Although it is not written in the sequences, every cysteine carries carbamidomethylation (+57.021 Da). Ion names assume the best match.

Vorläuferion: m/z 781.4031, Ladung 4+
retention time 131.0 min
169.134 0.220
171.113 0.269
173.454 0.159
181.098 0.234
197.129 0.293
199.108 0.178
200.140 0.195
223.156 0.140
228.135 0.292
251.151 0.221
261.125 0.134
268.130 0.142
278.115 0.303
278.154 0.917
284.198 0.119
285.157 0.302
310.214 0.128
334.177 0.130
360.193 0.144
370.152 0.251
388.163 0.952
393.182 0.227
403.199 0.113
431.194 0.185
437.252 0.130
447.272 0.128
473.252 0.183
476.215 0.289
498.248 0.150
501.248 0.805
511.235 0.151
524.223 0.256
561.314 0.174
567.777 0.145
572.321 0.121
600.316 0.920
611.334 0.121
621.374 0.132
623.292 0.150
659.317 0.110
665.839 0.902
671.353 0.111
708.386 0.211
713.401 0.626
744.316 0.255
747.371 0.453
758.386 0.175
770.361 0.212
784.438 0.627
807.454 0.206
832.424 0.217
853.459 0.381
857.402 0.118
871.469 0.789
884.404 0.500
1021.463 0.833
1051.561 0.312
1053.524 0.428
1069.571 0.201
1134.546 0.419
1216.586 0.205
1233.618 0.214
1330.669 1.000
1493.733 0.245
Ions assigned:
y2+: 278.154
y3+: 393.182
y4+: 524.223
y5+: 623.292
y6+: 770.361
y7+: 884.404
y8+: 1021.463
y8++: 511.235
y9+: 1134.546
y9++: 567.777
y10+: 1233.618
y11+: 1330.669
y11++: 665.839
y12+: 1493.733
y12++: 747.371
y14++: 832.424
b3+: 388.163
b4+: 501.248
b5+: 600.316
b6+: 713.401
b7+: 784.438
b8+: 871.469
b10+: 1069.571
y2-NH3+: 261.125
y10-NH3+: 1216.586
b3-H2O+: 370.152
b8-H2O+: 853.459
a4+: 473.252
a5+: 572.321
internal-PV-CO: 169.134
internal-LG: 171.113
internal-PT-H2O: 181.098
internal-PV: 197.129
internal-PT: 199.108
internal-NL-CO: 200.140
internal-HI-CO: 223.156
internal-NL: 228.135
internal-HI: 251.151
internal-YN: 278.115
internal-VIA: 284.198
internal-NLG: 285.157
internal-PVI: 310.214
internal-GIY: 334.177
internal-YPV: 360.193
internal-SHIV: 437.252
internal-PVIH: 447.272
internal-PTYN: 476.215
internal-HNFV: 498.248
internal-PVIHN: 561.314
internal-PVIHNF: 708.386
Top candidate: YSHIVIASPTYNLGIYPVIHNFVMDMK (low); alternatively YSHLVIASPTYNLGIYPVIHNFVMDMK (low)
Precursor neutral mass: 3121.583 Da

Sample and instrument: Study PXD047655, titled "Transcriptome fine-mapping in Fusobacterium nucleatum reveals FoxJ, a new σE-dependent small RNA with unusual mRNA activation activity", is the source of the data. Organism of origin: Fusobacterium nucleatum subsp. nucleatum ATCC 23726. The sample: strain: ATCC 23726; material: cells; genome: NZ_CP028109.1. Enzyme used for proteolysis: trypsin. The measurements used Orbitrap Fusion as the mass spectrometer and HCD for fragmentation.